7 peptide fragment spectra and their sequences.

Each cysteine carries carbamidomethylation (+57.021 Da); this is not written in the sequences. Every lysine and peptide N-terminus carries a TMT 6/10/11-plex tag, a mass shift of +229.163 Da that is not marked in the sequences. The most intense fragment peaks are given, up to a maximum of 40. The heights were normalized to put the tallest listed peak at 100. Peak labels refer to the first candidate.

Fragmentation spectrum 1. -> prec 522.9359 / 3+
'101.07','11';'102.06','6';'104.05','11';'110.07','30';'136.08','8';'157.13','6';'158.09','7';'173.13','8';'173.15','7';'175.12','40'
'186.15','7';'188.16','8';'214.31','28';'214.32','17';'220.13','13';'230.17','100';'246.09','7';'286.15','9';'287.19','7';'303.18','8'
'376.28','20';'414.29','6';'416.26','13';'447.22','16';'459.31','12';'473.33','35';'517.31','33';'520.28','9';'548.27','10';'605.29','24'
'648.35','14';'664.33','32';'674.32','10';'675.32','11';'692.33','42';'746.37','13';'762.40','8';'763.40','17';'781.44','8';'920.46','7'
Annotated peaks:
175.12 → y1
303.18 → y2
416.26 → y3
517.31 → y4
648.35 → y5
762.40 → y6
287.19 → b1
447.22 → b2
548.27 → b3
605.29 → b4
692.33 → b5
158.09 → y1-NH3
286.15 → y2-NH3
674.32 → b5-H2O
520.28 → a3
664.33 → a5
101.07 → Imm-Q
104.05 → Imm-M
230.17 → tag ion
Putative peptide: GCTGSLNMTLQR, 0.99

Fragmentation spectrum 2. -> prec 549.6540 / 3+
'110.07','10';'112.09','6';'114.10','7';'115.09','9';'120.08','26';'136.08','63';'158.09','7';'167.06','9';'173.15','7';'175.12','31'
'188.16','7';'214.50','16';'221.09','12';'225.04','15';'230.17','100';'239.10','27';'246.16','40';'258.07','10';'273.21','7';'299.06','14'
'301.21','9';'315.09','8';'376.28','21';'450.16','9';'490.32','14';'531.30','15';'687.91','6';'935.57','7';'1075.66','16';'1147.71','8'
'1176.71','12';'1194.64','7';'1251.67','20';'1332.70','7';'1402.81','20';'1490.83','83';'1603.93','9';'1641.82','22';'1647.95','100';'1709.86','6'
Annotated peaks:
175.12 → y1
246.16 → y2
301.21 → b1
531.30 → b3
158.09 → y1-NH3
273.21 → a1
112.09 → Imm-R-NH3
230.17 → tag ion
Putative peptide: ATEVSKTPEAR, 0.90

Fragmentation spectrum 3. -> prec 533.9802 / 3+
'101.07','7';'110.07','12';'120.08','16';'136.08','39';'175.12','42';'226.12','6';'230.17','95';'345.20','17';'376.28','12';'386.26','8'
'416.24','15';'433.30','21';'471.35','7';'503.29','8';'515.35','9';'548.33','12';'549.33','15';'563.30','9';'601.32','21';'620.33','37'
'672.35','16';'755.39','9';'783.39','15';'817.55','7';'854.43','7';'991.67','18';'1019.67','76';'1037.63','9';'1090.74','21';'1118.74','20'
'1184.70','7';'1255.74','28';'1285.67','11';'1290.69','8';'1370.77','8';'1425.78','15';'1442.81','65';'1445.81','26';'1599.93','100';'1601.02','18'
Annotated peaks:
175.12 → y1
817.55 → y5
1037.63 → y7
1184.70 → y8
1255.74 → y9
345.20 → b1
416.24 → b2
563.30 → b3
620.33 → b4
783.39 → b5
854.43 → b6
515.35 → y2-NH3
755.39 → a5
1599.93 → prec
120.08 → Imm-F
136.08 → Imm-Y
230.17 → tag ion
Putative peptide: DAFGYATLKR, 0.99

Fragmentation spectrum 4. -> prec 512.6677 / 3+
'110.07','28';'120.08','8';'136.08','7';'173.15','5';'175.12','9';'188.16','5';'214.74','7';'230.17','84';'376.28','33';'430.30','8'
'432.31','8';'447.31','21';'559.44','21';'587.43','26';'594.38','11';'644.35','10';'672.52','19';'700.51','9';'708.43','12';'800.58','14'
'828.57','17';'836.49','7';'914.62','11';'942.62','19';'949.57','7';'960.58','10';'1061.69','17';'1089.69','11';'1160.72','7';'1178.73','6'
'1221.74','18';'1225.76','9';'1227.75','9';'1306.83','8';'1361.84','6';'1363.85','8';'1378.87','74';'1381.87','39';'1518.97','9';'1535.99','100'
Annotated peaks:
376.28 → y1
447.31 → y2
594.38 → y3
708.43 → y4
836.49 → y5
949.57 → y6
587.43 → b1
700.51 → b2
828.57 → b3
942.62 → b4
1089.69 → b5
1160.72 → b6
559.44 → a1
672.52 → a2
800.58 → a3
914.62 → a4
1061.69 → a5
1535.99 → prec
120.08 → Imm-F
230.17 → tag ion
Putative peptide: KIQNFAK, 0.99

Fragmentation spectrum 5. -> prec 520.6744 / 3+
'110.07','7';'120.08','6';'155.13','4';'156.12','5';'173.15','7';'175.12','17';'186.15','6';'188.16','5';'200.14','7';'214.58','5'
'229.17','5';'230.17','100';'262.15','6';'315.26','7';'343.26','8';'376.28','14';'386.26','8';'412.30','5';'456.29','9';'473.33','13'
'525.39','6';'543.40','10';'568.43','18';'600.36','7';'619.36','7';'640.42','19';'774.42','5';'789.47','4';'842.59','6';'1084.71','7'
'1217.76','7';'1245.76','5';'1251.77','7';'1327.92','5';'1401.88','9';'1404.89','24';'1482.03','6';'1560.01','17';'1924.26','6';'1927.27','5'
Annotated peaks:
376.28 → y1
619.36 → y3
789.47 → y5
1217.76 → y7
343.26 → b1
842.59 → b4
315.26 → a1
1560.01 → prec
230.17 → tag ion
Putative peptide: IAKAVNEK, 0.90

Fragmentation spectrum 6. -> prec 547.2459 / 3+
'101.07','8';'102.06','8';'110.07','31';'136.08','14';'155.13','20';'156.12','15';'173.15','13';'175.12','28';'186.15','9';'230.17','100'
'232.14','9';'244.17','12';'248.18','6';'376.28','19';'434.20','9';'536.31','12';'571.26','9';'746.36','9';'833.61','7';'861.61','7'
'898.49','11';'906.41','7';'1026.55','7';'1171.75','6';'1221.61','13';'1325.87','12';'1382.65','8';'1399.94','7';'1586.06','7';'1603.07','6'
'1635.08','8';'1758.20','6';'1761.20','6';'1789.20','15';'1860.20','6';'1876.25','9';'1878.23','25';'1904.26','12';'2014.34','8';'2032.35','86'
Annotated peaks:
175.12 → y1
232.14 → y2
434.20 → y4
571.26 → y5
906.41 → b6-CH4SO
102.06 → Imm-E
110.07 → Imm-H
136.08 → Imm-Y
230.17 → tag ion
Putative peptide: AEM(ox)YDDVHSDGR, 0.90

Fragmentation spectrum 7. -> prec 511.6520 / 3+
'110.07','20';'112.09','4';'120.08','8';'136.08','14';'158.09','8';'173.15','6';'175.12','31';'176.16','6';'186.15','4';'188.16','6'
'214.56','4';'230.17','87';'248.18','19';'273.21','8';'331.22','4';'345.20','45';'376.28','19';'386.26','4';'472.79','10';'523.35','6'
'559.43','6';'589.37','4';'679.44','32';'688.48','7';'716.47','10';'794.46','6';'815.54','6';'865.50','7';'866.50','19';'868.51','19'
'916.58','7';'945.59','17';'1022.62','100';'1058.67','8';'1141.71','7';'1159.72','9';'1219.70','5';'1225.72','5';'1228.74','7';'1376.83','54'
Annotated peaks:
175.12 → y1
589.37 → y5
716.47 → b2
815.54 → b3
472.79 → b4(2+)
158.09 → y1-NH3
559.43 → a1
688.48 → a2
112.09 → Imm-R-NH3
230.17 → tag ion
Putative peptide: KEVEITSLR, 0.85

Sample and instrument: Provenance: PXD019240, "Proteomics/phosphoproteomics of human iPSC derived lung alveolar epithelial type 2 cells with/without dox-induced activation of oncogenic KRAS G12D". The biological source of the sample is Homo sapiens. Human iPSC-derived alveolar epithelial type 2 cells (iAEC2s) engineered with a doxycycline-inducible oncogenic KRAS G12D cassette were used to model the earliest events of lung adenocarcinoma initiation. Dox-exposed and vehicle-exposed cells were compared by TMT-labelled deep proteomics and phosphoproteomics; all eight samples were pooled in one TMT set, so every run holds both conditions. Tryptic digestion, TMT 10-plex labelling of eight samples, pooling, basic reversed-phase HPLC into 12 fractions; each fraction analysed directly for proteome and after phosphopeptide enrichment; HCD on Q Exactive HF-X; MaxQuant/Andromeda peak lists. The digestion used trypsin. MS instrument: Q Exactive HF-X. These are deconvoluted peaks, so an ion of higher charge, the precursor included, can appear at its 1+ m/z.